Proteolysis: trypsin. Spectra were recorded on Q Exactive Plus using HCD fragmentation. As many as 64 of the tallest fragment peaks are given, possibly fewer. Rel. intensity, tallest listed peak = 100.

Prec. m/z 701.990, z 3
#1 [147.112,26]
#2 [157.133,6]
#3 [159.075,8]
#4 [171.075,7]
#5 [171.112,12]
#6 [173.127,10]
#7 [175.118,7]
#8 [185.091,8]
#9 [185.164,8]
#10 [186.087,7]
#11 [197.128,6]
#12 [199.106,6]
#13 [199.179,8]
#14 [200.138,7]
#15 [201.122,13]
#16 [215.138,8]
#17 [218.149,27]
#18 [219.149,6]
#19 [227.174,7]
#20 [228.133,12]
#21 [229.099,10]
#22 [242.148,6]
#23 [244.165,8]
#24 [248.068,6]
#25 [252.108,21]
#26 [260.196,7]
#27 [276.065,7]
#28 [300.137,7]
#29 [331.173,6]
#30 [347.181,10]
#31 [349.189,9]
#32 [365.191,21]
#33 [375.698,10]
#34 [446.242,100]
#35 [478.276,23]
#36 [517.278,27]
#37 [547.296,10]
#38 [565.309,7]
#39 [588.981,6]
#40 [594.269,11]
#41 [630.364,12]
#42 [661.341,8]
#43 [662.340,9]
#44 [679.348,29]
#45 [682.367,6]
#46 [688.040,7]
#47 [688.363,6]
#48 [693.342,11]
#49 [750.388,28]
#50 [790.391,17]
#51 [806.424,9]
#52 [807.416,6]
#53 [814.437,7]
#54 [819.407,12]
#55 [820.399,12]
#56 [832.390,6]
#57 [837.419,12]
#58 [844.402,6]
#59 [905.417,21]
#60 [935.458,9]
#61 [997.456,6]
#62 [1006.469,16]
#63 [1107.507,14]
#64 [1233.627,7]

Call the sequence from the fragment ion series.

The precursor's neutral mass is 2102.948 Da, given m/z 701.990 and charge 3+.

We read the y series from the C-terminus, starting from water plus a proton (19.018):
y1 147.112: +128.094 = K
y2 218.149: +71.037 = A
y3 349.189: +131.040 = M
y4 446.242: +97.053 = P
y5 517.278: +71.036 = A
y6 630.364: +113.086 = L/I
y7 790.391: +160.027 = C(+57.02)
y8 905.417: +115.026 = a gap consistent with D
y9 1006.469: +101.052 = T
y10 1107.507: +101.038 = T
Last y -> MH+ (whole peptide): 996.45 = a gap, left open

b ladder, read from the N-terminal end, beginning with a proton (1.007):
b2 252.108: +251.101 = a gap (could be H + N, in either order)
b3 365.191: +113.083 = L/I
b4 478.276: +113.085 = L/I
b5 565.309: +87.033 = S
b6 679.348: +114.039 = N
b7 750.388: +71.040 = A
b8 837.419: +87.031 = S
b9 997.456: +160.037 = C(+57.02)

These singly charged ions give only part of the sequence: [251.101 Da]LLSNASC(cam)TT[115.026 Da]C(cam)LAPMAK. Mass does not tell L from I, so L stands for either.

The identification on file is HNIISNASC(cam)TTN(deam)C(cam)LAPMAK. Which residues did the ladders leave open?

HN accounts for the 251.101 gap (calc. 251.102).
N(deam) accounts for the 115.026 gap (calc. 115.027).
Calculated mass 2102.955 Da; observed 2102.948 Da.

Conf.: 0.99
Peaks accounted for:
- 147.11: y1
- 218.15: y2
- 349.19: y3
- 446.24: y4
- 517.28: y5
- 630.36: y6
- 790.39: y7
- 905.42: y8
- 1006.47: y9
- 1107.51: y10
- 252.11: b2
- 365.19: b3
- 478.28: b4
- 565.31: b5
- 679.35: b6
- 750.39: b7
- 375.70: b7^2
- 837.42: b8
- 997.46: b9
- 200.14: y2-H2O
- 201.12: y2-NH3
- 347.18: b3-H2O
- 547.30: b5-H2O
- 661.34: b6-H2O
- 331.17: b6-H2O^2
- 819.41: b8-H2O
- 820.40: b8-NH3
- 159.08: internal AS
- 186.09: internal NA
- 199.18: internal II-CO
- 227.17: internal II
- 228.13: internal NI
- 229.10: internal PM
- 248.07: internal SC(cam)
- 276.07: internal N(deam)C(cam)
- 300.14: internal APM